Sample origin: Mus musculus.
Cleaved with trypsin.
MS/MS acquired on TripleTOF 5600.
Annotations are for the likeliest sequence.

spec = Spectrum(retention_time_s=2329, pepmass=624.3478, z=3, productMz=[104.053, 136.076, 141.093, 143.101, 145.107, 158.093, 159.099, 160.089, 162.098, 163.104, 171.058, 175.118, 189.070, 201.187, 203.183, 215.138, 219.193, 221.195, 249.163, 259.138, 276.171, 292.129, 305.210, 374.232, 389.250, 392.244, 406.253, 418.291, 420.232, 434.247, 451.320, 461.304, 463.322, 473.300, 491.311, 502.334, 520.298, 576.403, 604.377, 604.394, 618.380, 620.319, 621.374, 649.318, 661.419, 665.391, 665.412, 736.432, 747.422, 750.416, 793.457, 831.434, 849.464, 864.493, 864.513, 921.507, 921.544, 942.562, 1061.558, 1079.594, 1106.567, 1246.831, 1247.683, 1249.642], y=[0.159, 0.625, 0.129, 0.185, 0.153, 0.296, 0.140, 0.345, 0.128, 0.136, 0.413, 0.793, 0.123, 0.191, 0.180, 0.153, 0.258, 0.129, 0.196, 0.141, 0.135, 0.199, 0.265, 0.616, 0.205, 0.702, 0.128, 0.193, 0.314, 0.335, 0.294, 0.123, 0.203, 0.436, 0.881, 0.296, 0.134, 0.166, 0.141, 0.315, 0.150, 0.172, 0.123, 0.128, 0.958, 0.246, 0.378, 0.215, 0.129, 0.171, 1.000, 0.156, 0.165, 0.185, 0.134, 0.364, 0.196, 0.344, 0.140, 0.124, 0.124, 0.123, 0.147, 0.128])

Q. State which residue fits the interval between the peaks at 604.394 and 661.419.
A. Observed 57.025, residue mass 57.021, matched to glycine (G).

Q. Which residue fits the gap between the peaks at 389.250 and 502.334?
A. Measured gap 113.084 versus residue mass 113.084: a match to leucine or isoleucine (L/I).

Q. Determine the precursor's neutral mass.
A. By the relation M = (m/z − 1.00728) × 3, M is 1870.022 Da.

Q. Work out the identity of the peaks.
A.
- y1, 175.118
- y2, 276.171
- y3, 389.250
- y4, 502.334
- y5, 665.391
- y6, 736.432
- y7, 793.457
- y8, 864.493
- y9, 921.507
- y11, 1079.594
- b1, 392.244
- b2, 491.311
- b3, 604.394
- b4, 661.419
- b6, 849.464
- y1-NH3, 158.093
- y2-NH3, 259.138
- y11-H2O, 1061.558
- y13-H2O, 1249.642
- b2-H2O, 473.300
- a2, 463.322
- a3, 576.403
- internal GM, 189.070
- internal LT, 215.138
- internal GAY, 292.129
- imm(M), 104.053
- imm(Y), 136.076
- whole tag, 305.210

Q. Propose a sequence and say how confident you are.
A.
1. [iTRAQ8plex]-SVIGMGTGAGAYILTR, 99%

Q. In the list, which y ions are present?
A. y1, y2, y3, y4, y5, y6, y7, y8, y9 and y11.

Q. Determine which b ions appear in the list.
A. b1, b2, b3, b4 and b6.

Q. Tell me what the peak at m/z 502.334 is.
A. Ion y4 is the peak at m/z 502.334: the last 4 residues (ILTR), charge 1+.